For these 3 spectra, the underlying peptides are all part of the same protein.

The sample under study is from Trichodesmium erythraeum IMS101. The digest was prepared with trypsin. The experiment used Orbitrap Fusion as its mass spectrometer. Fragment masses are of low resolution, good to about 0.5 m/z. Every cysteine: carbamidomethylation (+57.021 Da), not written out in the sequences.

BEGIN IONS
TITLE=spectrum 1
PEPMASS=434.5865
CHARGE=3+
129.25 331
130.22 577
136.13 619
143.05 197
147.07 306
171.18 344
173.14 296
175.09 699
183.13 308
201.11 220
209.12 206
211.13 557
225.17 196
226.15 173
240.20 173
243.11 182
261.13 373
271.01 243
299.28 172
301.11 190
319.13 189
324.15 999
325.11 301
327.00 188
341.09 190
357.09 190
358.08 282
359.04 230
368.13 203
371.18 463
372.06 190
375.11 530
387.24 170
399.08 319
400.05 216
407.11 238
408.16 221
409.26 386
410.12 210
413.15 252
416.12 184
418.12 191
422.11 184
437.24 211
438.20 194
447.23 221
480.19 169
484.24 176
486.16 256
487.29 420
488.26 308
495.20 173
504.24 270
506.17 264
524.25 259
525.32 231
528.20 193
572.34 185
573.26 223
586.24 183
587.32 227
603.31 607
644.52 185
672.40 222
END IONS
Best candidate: LPIIYVVENNK (0.99)
Fragment matches:
136.13 → Imm-Y
147.07 → y(1)
183.13 → a(2)
211.13 → b(2)
243.11 → y(2)-H2O
261.13 → y(2)
324.15 → b(3)
375.11 → y(3)
437.24 → b(4)
486.16 → y(4)-H2O
504.24 → y(4)
603.31 → y(5)

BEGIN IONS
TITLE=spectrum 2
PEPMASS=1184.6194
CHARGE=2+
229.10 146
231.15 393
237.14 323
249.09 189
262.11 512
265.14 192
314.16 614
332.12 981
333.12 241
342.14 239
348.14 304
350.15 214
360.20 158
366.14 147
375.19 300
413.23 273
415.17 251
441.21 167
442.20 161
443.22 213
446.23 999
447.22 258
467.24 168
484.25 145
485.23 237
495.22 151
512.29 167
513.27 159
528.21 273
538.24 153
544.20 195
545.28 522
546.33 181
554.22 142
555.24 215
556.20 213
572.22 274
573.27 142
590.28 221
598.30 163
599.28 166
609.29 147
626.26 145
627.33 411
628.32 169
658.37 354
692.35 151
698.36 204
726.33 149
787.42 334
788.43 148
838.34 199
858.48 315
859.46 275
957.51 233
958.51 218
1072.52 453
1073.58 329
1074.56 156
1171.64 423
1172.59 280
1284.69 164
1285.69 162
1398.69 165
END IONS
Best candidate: FTTYLTENNLVDVAELVAIDK (0.99)
Fragment matches:
231.15 → b(2)-H2O
249.09 → b(2)
262.11 → y(2)
332.12 → b(3)-H2O
350.15 → b(3)
375.19 → y(3)
446.23 → y(4)
447.22 → y(4) isotope
485.23 → a(4)
495.22 → b(4)-H2O
545.28 → y(5)
546.33 → y(5) isotope
598.30 → a(5)
626.26 → b(5)
658.37 → y(6)
787.42 → y(7)
788.43 → y(7) isotope
838.34 → b(7)-H2O
858.48 → y(8)
957.51 → y(9)
1072.52 → y(10)
1073.58 → y(10) isotope
1171.64 → y(11)
1172.59 → y(11) isotope
1284.69 → y(12)
1285.69 → y(12) isotope
1398.69 → y(13)

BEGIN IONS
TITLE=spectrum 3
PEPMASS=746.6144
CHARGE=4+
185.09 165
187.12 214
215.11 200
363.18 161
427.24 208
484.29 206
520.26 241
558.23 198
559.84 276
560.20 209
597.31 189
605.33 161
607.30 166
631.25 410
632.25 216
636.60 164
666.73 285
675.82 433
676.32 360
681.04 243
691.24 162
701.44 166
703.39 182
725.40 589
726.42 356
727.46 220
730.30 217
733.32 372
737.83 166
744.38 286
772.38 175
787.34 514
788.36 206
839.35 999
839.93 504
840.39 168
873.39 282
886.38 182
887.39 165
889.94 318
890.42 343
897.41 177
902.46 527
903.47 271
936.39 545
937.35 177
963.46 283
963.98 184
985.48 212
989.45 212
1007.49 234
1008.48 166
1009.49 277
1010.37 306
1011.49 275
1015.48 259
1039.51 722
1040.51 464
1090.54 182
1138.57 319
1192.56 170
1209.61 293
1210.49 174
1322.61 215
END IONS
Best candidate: AHAFGM[Oxidation]VGVEVDGM[Oxidation]DILAVHSAAQEAVAR (0.99)
Fragment matches:
427.24 → b(4)
484.29 → b(5)
520.26 → y(10)(2+)
558.23 → b(11)(2+)
605.33 → y(12)(2+)
631.25 → b(6)
632.25 → b(6) isotope
730.30 → b(7)
733.32 → y(21)(3+)
744.38 → y(7)
787.34 → b(8)
788.36 → b(8) isotope
886.38 → b(9)
902.46 → y(9)
903.47 → y(9) isotope
963.98 → b(19)-H2O(2+)
985.48 → y(19)(2+)
1015.48 → b(10)
1039.51 → y(10)
1040.51 → y(10) isotope
1138.57 → y(11)
1192.56 → y(12)-NH3
1209.61 → y(12)
1210.49 → y(12) isotope
1322.61 → y(13)

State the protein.
Pyruvate dehydrogenase E1 component subunit alpha (pdhA, Q10UV4).

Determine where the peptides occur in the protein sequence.
LPIIYVVENNK (187-197), AHAFGMVGVEVDGMDILAVHSAAQEAVAR (217-245), FTTYLTENNLVDVAELVAIDK (291-311).

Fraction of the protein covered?
That is 61 of 343 residues, so 18%.